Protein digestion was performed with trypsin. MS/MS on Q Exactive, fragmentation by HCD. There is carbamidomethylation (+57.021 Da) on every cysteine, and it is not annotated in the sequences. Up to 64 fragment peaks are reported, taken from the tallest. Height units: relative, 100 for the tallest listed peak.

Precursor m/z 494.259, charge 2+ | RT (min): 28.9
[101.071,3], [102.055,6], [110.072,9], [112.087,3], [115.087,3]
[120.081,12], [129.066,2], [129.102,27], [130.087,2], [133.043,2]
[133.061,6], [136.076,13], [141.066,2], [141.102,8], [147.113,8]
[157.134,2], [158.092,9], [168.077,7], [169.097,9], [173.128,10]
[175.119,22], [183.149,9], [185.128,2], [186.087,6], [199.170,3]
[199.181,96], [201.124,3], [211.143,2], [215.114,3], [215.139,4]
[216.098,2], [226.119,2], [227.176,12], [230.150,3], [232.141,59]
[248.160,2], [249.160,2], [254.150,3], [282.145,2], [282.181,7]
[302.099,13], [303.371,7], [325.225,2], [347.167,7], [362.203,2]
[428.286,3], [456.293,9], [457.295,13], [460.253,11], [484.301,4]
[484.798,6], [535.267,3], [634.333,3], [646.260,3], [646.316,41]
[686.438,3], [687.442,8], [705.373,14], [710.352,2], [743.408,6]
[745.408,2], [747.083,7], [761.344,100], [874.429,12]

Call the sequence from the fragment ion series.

Converting the precursor at m/z 494.259 (2+) to neutral mass gives 986.503 Da.

Here is the y series, read from the C-terminus and starting from water plus a proton (19.018):
y1 175.119: +156.101 = R
y2 232.141: +57.022 = G
y3 347.167: +115.026 = D
y4 460.253: +113.086 = L/I
y(n) 646.316: +186.063 = maybe W, or A + D, or E + G; order not shown
y(n) 761.344: +115.028 = D
y(n) 874.429: +113.085 = L/I
MH+ exceeds the last y ion by 113.08, corresponding to L/I

Putting the steps together: LLD(186.063 Da)LDGR. This is not a full sequence. Each L may be isoleucine.

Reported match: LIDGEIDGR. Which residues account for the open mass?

Gap 186.063 -> GE (186.064)
Total: 986.503 Da calculated, 986.503 Da from the precursor.

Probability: 0.99
Annotation: 102.055 (immonium E); 112.087 (immonium R-NH3); 158.092 (y1-NH3+); 175.119 (y1+); 199.181 (a2+); 215.114 (y2-NH3+); 227.176 (b2+); 232.141 (y2+); 302.099 (int(DGE)); 347.167 (y3+); 460.253 (y4+); 646.316 (y6+); 761.344 (y7+); 874.429 (y8+)